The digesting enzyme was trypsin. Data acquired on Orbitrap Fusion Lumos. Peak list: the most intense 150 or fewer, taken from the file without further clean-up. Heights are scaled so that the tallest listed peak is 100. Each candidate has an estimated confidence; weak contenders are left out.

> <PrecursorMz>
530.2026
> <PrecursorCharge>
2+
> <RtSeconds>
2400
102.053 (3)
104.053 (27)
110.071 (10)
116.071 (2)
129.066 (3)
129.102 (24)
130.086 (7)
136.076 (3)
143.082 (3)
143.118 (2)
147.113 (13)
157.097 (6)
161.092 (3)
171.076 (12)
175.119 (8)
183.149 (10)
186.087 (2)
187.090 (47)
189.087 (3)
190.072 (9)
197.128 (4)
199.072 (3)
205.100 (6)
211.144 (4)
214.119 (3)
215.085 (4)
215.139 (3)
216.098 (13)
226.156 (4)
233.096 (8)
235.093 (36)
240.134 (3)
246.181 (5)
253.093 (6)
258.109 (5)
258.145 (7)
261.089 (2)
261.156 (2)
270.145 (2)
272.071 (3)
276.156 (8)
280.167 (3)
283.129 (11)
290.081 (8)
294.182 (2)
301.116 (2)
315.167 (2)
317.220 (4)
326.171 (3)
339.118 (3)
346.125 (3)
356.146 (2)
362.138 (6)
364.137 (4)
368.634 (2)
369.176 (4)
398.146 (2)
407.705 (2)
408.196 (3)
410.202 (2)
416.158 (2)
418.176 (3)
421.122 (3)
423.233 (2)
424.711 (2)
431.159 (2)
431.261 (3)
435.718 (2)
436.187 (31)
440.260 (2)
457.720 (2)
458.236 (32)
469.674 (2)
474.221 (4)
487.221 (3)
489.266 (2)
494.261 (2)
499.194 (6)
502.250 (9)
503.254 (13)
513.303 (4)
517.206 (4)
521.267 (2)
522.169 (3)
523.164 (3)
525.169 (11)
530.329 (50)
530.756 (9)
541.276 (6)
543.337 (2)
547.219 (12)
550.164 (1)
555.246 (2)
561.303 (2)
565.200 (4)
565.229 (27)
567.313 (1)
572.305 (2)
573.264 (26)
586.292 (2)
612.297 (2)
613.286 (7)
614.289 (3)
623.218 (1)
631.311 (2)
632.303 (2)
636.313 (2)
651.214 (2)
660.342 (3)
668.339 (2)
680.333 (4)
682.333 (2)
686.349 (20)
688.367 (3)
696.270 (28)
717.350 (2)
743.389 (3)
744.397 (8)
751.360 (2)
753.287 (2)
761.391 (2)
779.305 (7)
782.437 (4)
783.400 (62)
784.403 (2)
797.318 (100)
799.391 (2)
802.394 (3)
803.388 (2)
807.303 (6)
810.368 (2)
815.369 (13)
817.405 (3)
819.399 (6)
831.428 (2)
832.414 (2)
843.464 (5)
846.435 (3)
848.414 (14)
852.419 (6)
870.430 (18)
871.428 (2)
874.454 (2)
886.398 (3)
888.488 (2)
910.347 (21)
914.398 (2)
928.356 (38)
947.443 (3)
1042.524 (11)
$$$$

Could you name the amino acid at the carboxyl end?
Residue: lysine (K).

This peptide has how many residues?
8 residues.

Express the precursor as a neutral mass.
With 1.00728 as the proton mass, (m/z − 1.00728) × 2 = 1058.391 Da.

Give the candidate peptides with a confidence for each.
MMTMEC(cam)EK, 99%

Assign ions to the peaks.
M immonium = 104.053, y1-H2O = 129.102, y1-NH3 = 130.086, y1 = 147.113, a2 = 235.093, y2-H2O = 258.145, y2 = 276.156, b3-H2O = 346.125, int(TME) = 362.138, b3 = 364.137, y3-H2O = 418.176, int(MEC(cam)) = 421.122, y3 = 436.187, int(TMEC(cam)) = 522.169, y4-H2O = 547.219, int(MEC(cam)E) = 550.164, y4 = 565.229, y5 = 696.270, y6-H2O = 779.305, y6 = 797.318, y7-H2O = 910.347, y7 = 928.356
Apparently also in the isolation window: HDYTPKPIM(ox)EVNK [z=3] - b2 = 253.093, y2 = 261.156, b3 = 416.158, y4 = 489.266, b4 = 517.206, y7 = 846.435